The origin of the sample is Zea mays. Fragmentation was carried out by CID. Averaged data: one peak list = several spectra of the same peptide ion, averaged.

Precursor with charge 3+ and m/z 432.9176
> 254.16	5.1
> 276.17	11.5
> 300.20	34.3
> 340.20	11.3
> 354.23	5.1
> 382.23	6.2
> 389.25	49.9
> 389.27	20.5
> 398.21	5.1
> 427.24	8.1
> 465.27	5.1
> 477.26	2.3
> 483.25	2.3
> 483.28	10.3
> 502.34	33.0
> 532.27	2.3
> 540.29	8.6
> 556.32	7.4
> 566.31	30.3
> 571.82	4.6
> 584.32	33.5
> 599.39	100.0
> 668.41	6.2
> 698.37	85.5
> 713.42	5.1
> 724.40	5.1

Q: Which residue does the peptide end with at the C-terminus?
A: Arginine (R)

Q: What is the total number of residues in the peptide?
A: 12 residues.

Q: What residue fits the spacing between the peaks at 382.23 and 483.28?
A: They sit 101.05 apart, and that matches threonine (T) (residue mass 101.05).

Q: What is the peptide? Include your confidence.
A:
1. RPGATTNPILTR, probability 99%

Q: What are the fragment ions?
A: 276.17: y2; 389.25: y3; 502.34: y4; 599.39: y5; 300.20: y5^2; 713.42: y6; 254.16: b2; 382.23: b4; 483.28: b5; 584.32: b6; 698.37: b7; 398.21: b8^2; 465.27: b5-H2O; 566.31: b6-H2O; 354.23: a4; 556.32: a6; 427.24: p-NH3^3